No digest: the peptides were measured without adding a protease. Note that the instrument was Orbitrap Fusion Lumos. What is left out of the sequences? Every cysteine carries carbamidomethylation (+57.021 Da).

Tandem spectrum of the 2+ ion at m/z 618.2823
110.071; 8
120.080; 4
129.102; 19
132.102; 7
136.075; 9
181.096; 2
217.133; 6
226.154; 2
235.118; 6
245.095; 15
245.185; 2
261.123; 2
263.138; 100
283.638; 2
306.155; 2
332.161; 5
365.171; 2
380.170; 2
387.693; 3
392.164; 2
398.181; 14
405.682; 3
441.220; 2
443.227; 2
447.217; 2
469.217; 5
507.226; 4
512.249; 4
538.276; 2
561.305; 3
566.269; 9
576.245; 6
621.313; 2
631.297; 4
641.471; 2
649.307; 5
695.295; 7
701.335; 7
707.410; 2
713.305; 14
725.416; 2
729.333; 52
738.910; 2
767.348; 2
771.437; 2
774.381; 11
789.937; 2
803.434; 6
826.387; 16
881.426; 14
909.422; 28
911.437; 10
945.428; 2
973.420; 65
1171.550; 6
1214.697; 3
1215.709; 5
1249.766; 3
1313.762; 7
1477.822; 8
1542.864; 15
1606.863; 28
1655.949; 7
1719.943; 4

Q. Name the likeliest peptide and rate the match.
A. YPHPAYPM[Oxidation]PF (very strong)

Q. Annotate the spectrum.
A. 263.138 y2 +PF, 507.226 y4 +PM[Oxidation], 261.123 b2 +YP, 398.181 b3 +H, 566.269 b5 +PA, 283.638 b5++, 729.333 b6 +Y, 365.171 b6++, 826.387 b7 +P, 973.420 b8 +M[Oxidation], 392.164 y3-H2O, 443.227 y4-CH4SO, 774.381 y7-CH4SO, 911.437 y8-CH4SO, 380.170 b3-H2O, 909.422 b8-CH4SO, 538.276 a5, 701.335 a6, 945.428 a8, 235.118 internal PH, 245.095 internal PM[Oxidation], 306.155 internal HPA, 332.161 internal PAY, 469.217 internal HPAY, 576.245 internal PAYPM[Oxidation], 110.071 imm(H), 120.080 imm(F), 136.075 imm(Y)

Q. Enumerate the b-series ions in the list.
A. b2, b3, b5, b6, b7 and b8.

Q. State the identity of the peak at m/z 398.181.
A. m/z 398.181 is assigned as b3, that is, the first 3 residues (YPH), charge 1+.

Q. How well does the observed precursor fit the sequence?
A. The calculated m/z is 618.2813, so the error is +1.6 ppm.